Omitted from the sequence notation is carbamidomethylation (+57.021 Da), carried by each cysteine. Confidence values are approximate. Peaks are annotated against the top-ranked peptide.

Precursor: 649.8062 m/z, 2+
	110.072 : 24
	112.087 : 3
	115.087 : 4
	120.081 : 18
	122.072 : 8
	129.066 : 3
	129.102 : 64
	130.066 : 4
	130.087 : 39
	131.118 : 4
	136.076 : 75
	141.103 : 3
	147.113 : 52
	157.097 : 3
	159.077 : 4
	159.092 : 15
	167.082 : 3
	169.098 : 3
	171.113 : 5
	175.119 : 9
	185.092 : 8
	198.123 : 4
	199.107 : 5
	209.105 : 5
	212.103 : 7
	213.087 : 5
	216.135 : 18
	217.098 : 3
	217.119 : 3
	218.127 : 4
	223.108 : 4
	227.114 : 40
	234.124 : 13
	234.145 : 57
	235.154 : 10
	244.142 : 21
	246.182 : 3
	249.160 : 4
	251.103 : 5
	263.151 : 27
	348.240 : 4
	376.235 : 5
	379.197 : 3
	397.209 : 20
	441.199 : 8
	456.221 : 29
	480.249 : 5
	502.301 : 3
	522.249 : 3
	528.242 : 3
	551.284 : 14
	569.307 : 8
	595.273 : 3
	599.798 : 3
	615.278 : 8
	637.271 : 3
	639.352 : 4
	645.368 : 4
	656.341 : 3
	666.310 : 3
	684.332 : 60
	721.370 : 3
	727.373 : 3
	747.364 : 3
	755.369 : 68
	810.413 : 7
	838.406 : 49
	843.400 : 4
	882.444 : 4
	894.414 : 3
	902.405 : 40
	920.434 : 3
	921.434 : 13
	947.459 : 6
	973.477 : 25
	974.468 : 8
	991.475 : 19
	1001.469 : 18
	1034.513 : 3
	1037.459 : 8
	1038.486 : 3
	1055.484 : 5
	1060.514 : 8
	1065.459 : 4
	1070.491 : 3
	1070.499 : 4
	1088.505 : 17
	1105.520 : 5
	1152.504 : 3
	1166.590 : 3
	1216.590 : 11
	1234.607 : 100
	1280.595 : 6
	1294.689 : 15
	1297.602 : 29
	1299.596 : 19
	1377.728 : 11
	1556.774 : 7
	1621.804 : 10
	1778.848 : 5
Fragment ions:
R-NH3 immonium 112.087
y1-H2O 129.102
y1-NH3 130.087
Y immonium 136.076
y1 147.113
int PD-CO 185.092
int PD 213.087
y2-H2O 216.135
y2-NH3 217.119
int YS-CO 223.108
b2-NH3 227.114
y2 234.145
b2 244.142
int YS 251.103
y3-H2O 379.197
y3 397.209
int PDLD 441.199
b4 456.221
y4-CH4SO 480.249
y9(2+) 528.242
y5-CH4SO 551.284
b5 569.307
y5 615.278
a6 656.341
y6-CH4SO 666.310
b6 684.332
a7 727.373
b7 755.369
b8-CH4SO 838.406
y7 843.400
b8 902.405
y9-CH4SO 991.475
b9-CH4SO 1001.469
y9-H2O 1037.459
y9 1055.484
b9 1065.459
b10-CH4SO 1088.505
b10 1152.504
Peptide call: SRPDLDAM[Oxidation]YSK
Estimated probability: 99%
Also possible: nothing close
Chemical formula: C54H87N15O20S
Share of listed intensity explained: 59%
Bond coverage: 8 of 10
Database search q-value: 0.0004
Neutral mass: 1297.598 Da
Stretches of unproven order: S1-R2, P3-D4

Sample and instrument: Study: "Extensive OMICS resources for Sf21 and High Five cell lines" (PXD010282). Species in the dataset: Spodoptera frugiperda and Trichoplusia ni. Recorded for this sample: strain: Sf21; material: cells; extract: tryptic peptides, high pH reversed-phase prefractionated; method: MaxQuant Andromeda peak list, HCD FTMS. Protease: trypsin. The peak lists were processed by MaxQuant, which moves fragments of known charge to their 1+ m/z.